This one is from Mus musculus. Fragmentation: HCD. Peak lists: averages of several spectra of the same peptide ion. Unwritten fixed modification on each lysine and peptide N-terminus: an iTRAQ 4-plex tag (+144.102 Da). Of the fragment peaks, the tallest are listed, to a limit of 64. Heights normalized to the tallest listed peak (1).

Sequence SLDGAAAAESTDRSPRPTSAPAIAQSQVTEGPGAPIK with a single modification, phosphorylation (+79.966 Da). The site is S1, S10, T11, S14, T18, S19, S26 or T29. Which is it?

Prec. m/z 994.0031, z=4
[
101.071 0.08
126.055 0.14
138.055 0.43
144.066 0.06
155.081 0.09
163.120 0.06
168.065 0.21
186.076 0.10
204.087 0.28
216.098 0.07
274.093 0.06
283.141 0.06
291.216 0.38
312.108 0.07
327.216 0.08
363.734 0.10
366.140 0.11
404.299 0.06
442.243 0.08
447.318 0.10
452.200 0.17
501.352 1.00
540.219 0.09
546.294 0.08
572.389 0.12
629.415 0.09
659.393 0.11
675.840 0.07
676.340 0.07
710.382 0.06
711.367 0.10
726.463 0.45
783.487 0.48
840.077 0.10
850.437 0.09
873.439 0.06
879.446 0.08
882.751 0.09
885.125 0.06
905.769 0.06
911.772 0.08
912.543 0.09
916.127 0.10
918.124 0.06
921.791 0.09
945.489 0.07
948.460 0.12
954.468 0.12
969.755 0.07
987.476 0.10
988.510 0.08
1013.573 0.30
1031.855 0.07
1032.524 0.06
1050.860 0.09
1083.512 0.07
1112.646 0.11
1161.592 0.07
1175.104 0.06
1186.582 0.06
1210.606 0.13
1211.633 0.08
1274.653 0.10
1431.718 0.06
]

Position of the modification: S1. Written out: S[Phospho]LDGAAAAESTDRSPRPTSAPAIAQSQVTEGPGAPIK. b1 at 312.108 and b3 at 540.219 can be matched with the modification on S1, but not with it on S10. S1 accounts for b1 at 312.108 and b3 at 540.219, which T11 cannot do. Fits S1, not S14: b1 at 312.108 and b3 at 540.219.

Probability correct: 99%
Peak annotations: 101.07 immonium Q, 155.08 internal-GP, 216.10 internal-QS, 283.14 internal-GPGA, 291.22 y1, 312.11 b1, 327.22 b2-98, 363.73 y6(2+), 404.30 y2, 442.24 b3-98, 501.35 y3, 540.22 b3, 572.39 y4, 629.42 y5, 726.46 y6, 783.49 y7, 840.08 b24(3+), 882.75 b25(3+), 911.77 b26(3+), 954.47 b27(3+), 987.48 b28(3+), 1013.57 y9, 1083.51 b20(2+), 1112.65 y10, 1175.10 b23-98(2+), 1210.61 b24-98(2+), 1274.65 b25-98(2+), 1431.72 b28-98(2+)